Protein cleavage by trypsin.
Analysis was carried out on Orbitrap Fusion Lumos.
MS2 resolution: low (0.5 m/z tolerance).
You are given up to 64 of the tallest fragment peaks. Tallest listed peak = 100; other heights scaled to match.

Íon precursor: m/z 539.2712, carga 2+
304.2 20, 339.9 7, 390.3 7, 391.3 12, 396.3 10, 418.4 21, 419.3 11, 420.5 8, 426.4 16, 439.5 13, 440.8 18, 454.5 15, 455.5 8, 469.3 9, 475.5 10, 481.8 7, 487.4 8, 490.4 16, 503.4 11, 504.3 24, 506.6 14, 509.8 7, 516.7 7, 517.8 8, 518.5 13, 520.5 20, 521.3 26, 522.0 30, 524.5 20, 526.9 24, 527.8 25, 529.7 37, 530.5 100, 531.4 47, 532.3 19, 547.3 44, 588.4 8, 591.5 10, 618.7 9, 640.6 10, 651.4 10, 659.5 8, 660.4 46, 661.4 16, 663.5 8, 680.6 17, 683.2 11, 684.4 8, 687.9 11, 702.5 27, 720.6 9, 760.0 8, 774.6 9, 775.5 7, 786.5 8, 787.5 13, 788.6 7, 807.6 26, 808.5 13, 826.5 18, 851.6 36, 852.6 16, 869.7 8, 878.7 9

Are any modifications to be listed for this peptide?
No modification to report.

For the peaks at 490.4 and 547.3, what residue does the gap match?
Subtraction gives 56.9, which matches the residue mass of glycine (G) (57.0).

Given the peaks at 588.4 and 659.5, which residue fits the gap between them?
The gap amounts to 71.1; the matching residue is alanine (A) at residue mass 71.0.

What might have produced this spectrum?
AGAAFIGADER - 0.99

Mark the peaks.
304.2 y2 | 390.3 a5 | 418.4 b5 | 419.3 y3 | 475.5 y9++ | 490.4 y4 | 530.5 parent-H2O++ | 547.3 y5 | 588.4 b7 | 659.5 b8 | 660.4 y6 | 661.4 y6 iso1 | 774.6 b9 | 807.6 y7 | 808.5 y7 iso1 | 878.7 y8

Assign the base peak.
The annotation at m/z 530.5 is parent-H2O++, which stands for the whole peptide after loss of water.

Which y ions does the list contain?
y2, y3, y4, y5, y6, y7, y8 and y9.

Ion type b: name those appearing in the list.
b5, b7, b8 and b9.

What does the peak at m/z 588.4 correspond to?
Assignment for m/z 588.4: b7, i.e. the first 7 residues (AGAAFIG), charge 1+.